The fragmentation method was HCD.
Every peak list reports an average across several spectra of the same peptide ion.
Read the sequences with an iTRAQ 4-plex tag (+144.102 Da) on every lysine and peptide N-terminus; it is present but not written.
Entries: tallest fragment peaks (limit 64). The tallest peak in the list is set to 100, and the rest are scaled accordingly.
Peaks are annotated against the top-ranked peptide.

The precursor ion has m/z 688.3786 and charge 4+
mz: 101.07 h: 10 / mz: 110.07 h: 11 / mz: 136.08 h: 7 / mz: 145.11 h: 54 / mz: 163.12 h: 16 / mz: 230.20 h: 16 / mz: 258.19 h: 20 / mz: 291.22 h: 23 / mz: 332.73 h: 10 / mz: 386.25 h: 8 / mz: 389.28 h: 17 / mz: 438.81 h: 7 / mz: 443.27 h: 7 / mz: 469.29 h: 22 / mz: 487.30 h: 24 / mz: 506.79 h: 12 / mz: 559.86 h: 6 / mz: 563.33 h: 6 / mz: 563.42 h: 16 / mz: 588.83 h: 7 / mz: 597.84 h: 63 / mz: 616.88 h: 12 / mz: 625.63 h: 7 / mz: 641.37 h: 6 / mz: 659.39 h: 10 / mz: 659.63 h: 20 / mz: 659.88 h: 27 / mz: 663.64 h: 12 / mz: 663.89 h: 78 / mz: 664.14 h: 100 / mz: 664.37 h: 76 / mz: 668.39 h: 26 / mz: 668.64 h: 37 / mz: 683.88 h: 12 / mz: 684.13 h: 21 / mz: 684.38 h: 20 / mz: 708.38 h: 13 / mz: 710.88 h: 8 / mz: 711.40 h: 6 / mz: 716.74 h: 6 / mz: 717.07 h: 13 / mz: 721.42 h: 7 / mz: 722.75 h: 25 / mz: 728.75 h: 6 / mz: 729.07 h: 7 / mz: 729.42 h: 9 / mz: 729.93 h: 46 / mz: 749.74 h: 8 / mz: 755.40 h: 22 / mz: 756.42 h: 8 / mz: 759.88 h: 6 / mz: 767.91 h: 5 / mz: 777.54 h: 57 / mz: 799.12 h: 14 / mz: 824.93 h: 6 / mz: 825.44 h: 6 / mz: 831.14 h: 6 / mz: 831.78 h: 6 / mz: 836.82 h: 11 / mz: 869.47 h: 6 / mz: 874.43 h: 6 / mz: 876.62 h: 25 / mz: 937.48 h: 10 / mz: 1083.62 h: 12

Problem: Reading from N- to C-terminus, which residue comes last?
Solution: Lysine, K.

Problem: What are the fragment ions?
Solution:
- 291.22: y1+
- 563.42: y2+
- 332.73: y3++
- 777.54: y4+
- 389.28: y4++
- 876.62: y5+
- 438.81: y5++
- 559.86: y7++
- 616.88: y8++
- 729.93: y10++
- 755.40: y18+++
- 831.78: y21+++
- 258.19: b1+
- 386.25: b3+
- 487.30: b4+
- 641.37: b6+
- 506.79: b10++
- 563.33: b11++
- 759.88: b14++
- 721.42: y10-NH3++
- 1083.62: y18-H3PO4++
- 469.29: b4-H2O+
- 597.84: b12-H3PO4++
- 710.88: b14-H3PO4++
- 767.91: b15-H3PO4++
- 824.93: b16-H3PO4++
- 230.20: a1+
- 663.89: parent-H3PO4++++
- 683.88: parent-H2O++++
- 684.13: parent-NH3++++
- 101.07: immonium Q
- 145.11: tag ion
- 664.14: parent-H3PO4++++ M+1
- 684.38: parent-NH3++++ M+1
- 825.44: b16-H3PO4++ M+1

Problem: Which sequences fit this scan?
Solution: IAGTPGTGGRLS[Phospho]PENNQVLTKK (secure, 99%)

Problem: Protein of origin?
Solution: Transcription initiation factor TFIID subunit 12 (Taf12, Q8VE65), residues 40 to 61.

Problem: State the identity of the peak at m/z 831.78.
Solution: The ion y21+++ accounts for m/z 831.78: the last 21 residues (AGTPGTGGRLSPENNQVLTKK), charge 3+.

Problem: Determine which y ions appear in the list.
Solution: y1, y2, y3, y4, y5, y7, y8, y10, y18 and y21.